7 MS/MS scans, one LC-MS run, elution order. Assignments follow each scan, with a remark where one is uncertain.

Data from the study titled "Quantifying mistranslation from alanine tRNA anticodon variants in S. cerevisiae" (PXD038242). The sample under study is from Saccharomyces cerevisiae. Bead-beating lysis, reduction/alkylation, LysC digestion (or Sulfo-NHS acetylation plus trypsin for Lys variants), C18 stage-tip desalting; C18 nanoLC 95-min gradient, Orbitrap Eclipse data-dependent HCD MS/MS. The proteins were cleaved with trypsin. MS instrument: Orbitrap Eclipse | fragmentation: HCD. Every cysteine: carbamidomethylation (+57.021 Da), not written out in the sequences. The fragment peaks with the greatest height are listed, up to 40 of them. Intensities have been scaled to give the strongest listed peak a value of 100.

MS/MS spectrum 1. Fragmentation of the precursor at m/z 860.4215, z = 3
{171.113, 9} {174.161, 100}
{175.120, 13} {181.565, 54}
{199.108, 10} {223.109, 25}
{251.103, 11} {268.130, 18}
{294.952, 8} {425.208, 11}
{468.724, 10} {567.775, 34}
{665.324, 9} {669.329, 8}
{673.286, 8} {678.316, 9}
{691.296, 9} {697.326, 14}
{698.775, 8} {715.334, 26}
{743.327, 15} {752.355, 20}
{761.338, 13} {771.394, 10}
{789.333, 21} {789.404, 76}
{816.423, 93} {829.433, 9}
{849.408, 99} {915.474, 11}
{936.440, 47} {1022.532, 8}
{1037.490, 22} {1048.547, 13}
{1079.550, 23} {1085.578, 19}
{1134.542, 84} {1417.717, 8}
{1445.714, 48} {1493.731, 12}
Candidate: SYFPHLK(ac)K(ac)SSGEPTSPSTSSNTR
Reliability: 0.40
Observed mass: 2578.243 Da
Peak assignments:
y(8)	849.408
y(11)	1134.542
b(12)	1445.714
y(9)	936.440
y(11)++	567.775
a(2)	223.109
y(10)	1037.490
y(7)	752.355
b(8)	1085.578
y(1)	175.120
b(7)	915.474
y(8)++	425.208
b(2)	251.103
int. PT	199.108
y(9)++	468.724
int. PT-CO	171.113
y(6)	665.324
a(12)	1417.717

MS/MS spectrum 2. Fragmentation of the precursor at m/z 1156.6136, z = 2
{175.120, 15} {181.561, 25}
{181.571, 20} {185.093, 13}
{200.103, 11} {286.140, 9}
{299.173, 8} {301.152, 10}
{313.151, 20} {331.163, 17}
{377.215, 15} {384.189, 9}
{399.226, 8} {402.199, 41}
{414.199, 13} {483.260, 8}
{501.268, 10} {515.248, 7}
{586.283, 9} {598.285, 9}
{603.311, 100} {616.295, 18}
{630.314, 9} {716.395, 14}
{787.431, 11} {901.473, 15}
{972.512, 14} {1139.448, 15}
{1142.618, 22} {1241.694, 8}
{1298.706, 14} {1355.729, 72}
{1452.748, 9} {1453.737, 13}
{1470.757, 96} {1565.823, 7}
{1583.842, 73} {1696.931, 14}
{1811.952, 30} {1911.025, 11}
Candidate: TTQAVDIINGGVK(carb)ANALPETTR
Reliability: 0.90
Modified residues: carbamylation on K13
Protein: Carboxypeptidase S (CPS1, P27614)
Observed mass: 2311.213 Da
Peak assignments:
y(5)	603.311
y(14)	1470.757
y(15)	1583.842
b(4)	402.199
y(17)	1811.952
b(3)-H2O	313.151
b(6)	616.295
b(3)	331.163
y(1)	175.120
y(8)	901.473
y(3)	377.215
y(16)	1696.931
y(6)	716.395
y(9)	972.512
y(14)-NH3	1453.737
b(2)-H2O	185.093
int. QAVD	414.199
y(7)	787.431
y(18)	1911.025
int. QA	200.103
b(5)	501.268
int. TQA	301.152
y(14)-H2O	1452.748
b(6)-H2O	598.285
int. AVD	286.140
y(5)-NH3	586.283
b(4)-H2O	384.189
b(5)-H2O	483.260
int. AVDI	399.226
int. QAV	299.173
y(15)-H2O	1565.823

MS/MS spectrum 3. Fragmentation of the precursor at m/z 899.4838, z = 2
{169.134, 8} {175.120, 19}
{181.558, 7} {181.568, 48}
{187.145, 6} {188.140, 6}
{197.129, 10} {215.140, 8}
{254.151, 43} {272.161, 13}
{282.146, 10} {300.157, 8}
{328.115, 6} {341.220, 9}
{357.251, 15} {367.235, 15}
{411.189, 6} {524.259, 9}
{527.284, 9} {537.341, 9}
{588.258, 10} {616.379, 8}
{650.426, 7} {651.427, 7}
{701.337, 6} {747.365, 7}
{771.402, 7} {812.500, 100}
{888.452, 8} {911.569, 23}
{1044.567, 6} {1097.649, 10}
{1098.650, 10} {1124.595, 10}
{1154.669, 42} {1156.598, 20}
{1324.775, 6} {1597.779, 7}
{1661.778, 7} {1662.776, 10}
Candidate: NTEEK(ac)GWVPVTK(ac)LGR
Reliability: 0.90
Modified residues: acetylation on K5 and acetylation on K12
Protein: Small ribosomal subunit protein uS5 (RPS2, P25443)
Observed mass: 1796.953 Da
Peak assignments:
y(7)	812.500
y(10)	1154.669
y(8)	911.569
y(1)	175.120
y(9) M+1	1098.650
y(9)	1097.649
int. K(ac)LG	341.220
y(5)	616.379
b(3)-NH3	328.115
y(11)	1324.775

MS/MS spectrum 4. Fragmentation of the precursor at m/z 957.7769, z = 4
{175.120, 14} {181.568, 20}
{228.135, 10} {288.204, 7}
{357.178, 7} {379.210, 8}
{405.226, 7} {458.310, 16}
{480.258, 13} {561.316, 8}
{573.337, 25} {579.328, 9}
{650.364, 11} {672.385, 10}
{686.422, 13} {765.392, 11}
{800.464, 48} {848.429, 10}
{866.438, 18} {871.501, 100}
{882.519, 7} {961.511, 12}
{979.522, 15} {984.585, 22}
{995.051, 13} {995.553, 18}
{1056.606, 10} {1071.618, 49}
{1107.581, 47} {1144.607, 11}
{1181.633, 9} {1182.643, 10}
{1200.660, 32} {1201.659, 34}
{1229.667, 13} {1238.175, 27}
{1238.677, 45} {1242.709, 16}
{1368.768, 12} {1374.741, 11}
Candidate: AVAHTVADTLQPGLPHK(ac)PLPSDLGK(ac)ESIANLDK(ac)LR
Reliability: 0.90
Modified residues: acetylation on K17, acetylation on K25 and acetylation on K33
Protein: Succinate dehydrogenase [ubiquinone] flavoprotein subunit, mitochondrial (SDH1, Q00711)
Observed mass: 3827.078 Da
Peak assignments:
y(7)	871.501
y(9)	1071.618
y(6)	800.464
b(11)	1107.581
y(10) M+1	1201.659
y(10)	1200.660
y(4)	573.337
y(8)	984.585
b(9)	866.438
b(19)++ M+1	995.553
y(3)	458.310
b(10)	979.522
y(1)	175.120
b(5)	480.258
b(24)++	1229.667
y(5)	686.422
b(19)++	995.051
b(10)-H2O	961.511
b(22)++	1144.607
b(14)	1374.741
b(8)	765.392
b(7)	650.364
int. GK(ac)	228.135
b(9)-H2O	848.429
int. PGLPHK(ac)	672.385
y(10)-H2O	1182.643
b(6)	579.328
b(4)	379.210
b(6)-H2O	561.316
int. PHK(ac)	405.226
y(2)	288.204
int. GK(ac)E	357.178

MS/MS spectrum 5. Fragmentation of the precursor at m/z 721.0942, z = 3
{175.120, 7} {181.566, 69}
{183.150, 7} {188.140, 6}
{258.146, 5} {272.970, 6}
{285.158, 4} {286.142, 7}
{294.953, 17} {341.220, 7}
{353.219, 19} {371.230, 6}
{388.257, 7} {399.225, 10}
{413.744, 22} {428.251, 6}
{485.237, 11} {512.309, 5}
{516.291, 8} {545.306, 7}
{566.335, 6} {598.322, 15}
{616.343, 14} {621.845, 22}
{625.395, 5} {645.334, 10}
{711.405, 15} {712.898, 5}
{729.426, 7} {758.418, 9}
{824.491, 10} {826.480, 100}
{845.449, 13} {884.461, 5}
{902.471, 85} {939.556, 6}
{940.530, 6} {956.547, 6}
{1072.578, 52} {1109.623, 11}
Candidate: LDQQIIIDK(ac)LIPIANK(ac)GGK
Reliability: 0.50
Other contenders: LDQQIIIDK(ac)LIPIANKGGK(ac), 0.40
Protein: 3-isopropylmalate dehydratase (LEU1, P07264)
Observed mass: 2160.261 Da
Peak assignments, assuming the first:
y(8)	826.480
y(8)++	413.744
b(6)	711.405
b(5)	598.322
y(6)	616.343
b(4)	485.237
b(9)	1109.623
int. IDK(ac)	399.225
b(7)	824.491
y(5)	545.306
y(7)	729.426
int. PIANK(ac)	566.335
y(9)	939.556
int. IIDK(ac)	512.309
int. K(ac)GG	285.158

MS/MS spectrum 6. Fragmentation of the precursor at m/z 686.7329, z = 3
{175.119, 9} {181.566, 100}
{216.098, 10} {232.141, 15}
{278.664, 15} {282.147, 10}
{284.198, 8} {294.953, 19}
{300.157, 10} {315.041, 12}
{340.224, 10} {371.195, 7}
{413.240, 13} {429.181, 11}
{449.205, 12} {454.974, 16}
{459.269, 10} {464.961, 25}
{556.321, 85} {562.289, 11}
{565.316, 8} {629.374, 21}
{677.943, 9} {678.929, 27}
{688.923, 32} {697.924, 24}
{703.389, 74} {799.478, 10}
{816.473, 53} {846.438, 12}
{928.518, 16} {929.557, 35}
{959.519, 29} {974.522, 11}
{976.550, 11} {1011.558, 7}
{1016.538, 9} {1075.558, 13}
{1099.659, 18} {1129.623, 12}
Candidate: LSQFAK(ac)EIK(ac)LLFPNAVR
Reliability: 0.50
Observed mass: 2057.177 Da
Peak assignments:
y(5)	556.321
y(6)	703.389
y(7)	816.473
y(8)	929.557
b(8)	959.519
y(9)	1099.659
y(5)++	278.664
int. K(ac)EI	413.240
b(9)	1129.623
b(7)	846.438
int. K(ac)E	300.157
int. SQ	216.098
y(4)	459.269
int. K(ac)E-H2O	282.147
y(1)	175.119
int. IK(ac)	284.198
b(9)++	565.316
int. AK(ac)E	371.195

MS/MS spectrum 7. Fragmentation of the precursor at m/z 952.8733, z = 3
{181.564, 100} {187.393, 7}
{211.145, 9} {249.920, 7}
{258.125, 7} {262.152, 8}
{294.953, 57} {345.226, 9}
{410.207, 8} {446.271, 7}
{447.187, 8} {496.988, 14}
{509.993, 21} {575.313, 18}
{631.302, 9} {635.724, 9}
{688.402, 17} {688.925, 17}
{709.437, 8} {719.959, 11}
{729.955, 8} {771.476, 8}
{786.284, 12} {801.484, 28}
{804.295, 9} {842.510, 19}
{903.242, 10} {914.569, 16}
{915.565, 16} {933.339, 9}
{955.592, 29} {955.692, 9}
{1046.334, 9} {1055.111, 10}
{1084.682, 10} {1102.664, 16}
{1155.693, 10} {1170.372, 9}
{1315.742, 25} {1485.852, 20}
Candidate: LAVDYSVPLVTNVK(ac)CAK(ac)LLIEAISR
Reliability: 0.40
Observed mass: 2855.598 Da
Peak assignments:
y(7)	801.484
y(11)	1315.742
y(12)	1485.852
y(5)	575.313
y(6)	688.402
y(8) M+1	915.565
y(8)	914.569
y(18)++	1055.111
y(9)	1084.682
b(6)-H2O	631.302
y(2)	262.152
y(4)	446.271